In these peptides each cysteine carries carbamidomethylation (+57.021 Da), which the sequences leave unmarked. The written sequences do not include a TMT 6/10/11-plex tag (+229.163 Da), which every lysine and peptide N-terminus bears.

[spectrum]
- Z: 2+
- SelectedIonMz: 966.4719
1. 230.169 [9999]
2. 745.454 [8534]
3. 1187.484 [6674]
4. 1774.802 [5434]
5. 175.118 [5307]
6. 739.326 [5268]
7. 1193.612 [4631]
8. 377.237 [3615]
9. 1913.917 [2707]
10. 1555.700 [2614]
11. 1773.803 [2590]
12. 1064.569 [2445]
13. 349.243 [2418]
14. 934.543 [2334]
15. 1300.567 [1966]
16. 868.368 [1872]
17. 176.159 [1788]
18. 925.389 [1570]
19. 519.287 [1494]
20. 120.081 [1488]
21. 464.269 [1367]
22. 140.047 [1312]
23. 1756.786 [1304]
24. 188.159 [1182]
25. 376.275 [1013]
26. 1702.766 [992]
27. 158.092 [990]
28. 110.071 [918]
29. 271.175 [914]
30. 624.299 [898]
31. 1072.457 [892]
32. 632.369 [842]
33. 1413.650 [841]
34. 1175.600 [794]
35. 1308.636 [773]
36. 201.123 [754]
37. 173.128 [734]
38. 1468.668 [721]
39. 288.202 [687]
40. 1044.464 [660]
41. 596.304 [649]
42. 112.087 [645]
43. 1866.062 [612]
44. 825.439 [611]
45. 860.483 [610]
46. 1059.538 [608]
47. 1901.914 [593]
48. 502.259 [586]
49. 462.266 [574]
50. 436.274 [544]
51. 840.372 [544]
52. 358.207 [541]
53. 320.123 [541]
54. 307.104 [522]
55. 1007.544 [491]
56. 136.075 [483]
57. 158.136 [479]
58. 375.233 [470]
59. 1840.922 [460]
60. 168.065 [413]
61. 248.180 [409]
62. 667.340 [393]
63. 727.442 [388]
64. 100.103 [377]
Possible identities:
- FSCDEGFDLLGSSLR (0.99)
Share of listed intensity explained: 74%; Bonds covered: 14 of 14; Organism: Nematostella vectensis; Neutral mass: 1930.929 Da; Cleavage: one end was not made by the enzyme
Fragment assignments: tag ion 230.169, y7 745.454, b8 1187.484, y1 175.118, b4 739.326, y11 1193.612, b1 377.237, y14 1555.700, y10 1064.569, a1 349.243, b9 1300.567, b5 868.368, b6 925.389, y5 519.287, imm(F) 120.081, b2 464.269, y1-NH3 158.092, y2-NH3 271.175, b3 624.299, b7 1072.457, y6 632.369, b10 1413.650, y11-H2O 1175.600, y12 1308.636, internal-SL 201.123, internal-SL-CO 173.128, y13 1468.668, y2 288.202, a7 1044.464, a3 596.304, imm(R-NH3) 112.087, y8 860.483, y5-NH3 502.259, y4 462.266, a2 436.274, a5 840.372, y3-NH3 358.207, internal-GFD 320.123, y9 1007.544, y3 375.233, y7-H2O 727.442

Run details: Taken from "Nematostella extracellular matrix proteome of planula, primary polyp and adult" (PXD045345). Sampled organism(s): Nematostella vectensis. Experimental condition: material: decellularized mesoglea (extracellular matrix). The protein sample was treated with trypsin for digestion. Instrument used: Q Exactive.